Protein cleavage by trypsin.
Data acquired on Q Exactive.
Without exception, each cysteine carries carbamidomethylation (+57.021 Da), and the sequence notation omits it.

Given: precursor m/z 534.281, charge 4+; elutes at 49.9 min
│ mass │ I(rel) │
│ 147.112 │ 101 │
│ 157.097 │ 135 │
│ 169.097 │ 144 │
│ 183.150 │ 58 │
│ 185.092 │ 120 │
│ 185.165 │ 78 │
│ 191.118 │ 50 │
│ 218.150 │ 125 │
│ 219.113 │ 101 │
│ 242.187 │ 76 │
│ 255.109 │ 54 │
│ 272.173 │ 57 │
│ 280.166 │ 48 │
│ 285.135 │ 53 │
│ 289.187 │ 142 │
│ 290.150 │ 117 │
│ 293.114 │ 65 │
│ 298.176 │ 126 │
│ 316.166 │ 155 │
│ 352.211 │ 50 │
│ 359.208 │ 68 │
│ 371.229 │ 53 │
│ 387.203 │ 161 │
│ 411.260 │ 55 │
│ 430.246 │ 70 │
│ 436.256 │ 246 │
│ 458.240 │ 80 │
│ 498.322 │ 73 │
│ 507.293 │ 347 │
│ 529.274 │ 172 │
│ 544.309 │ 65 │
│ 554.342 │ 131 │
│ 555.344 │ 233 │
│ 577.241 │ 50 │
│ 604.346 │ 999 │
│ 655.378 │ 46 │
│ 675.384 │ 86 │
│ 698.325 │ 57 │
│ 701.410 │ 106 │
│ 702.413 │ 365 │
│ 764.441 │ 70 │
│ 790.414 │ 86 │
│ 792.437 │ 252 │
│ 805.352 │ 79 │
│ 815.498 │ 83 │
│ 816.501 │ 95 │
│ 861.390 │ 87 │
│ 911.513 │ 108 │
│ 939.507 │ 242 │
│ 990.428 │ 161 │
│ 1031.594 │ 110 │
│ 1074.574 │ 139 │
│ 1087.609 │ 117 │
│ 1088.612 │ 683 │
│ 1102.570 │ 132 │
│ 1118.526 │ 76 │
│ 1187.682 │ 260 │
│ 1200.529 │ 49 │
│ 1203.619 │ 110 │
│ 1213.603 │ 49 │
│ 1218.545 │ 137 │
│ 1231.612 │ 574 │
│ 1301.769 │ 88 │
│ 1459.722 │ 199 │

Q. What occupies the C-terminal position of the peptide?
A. Lysine, K.

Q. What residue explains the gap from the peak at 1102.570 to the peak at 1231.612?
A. The two peaks differ by 129.042; this matches glutamate (E), residue mass 129.043.

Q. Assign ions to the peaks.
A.
ion	m/z
y1	147.112
y2	218.150
y3	289.187
y4	436.256
y5	507.293
y6	604.346
y7	675.384
y8	790.414
b2	242.187
b3	371.229
b6	655.378
b7	792.437
b8	939.507
b9	1102.570
b10	1231.612
b12	1459.722
b10-H2O	1213.603
a7	764.441
a8	911.513
a9	1074.574
a10	1203.619
GV internal	157.097
AP internal	169.097
AF-CO internal	191.118
AF internal	219.113
HF internal	285.135
AFA internal	290.150
YE internal	293.114
PAF internal	316.166
APAF internal	387.203
PAFAA internal	458.240
HFYE internal	577.241

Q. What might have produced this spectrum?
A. LKEQGVHFYEIDAPAFAAK
Probability: 0.99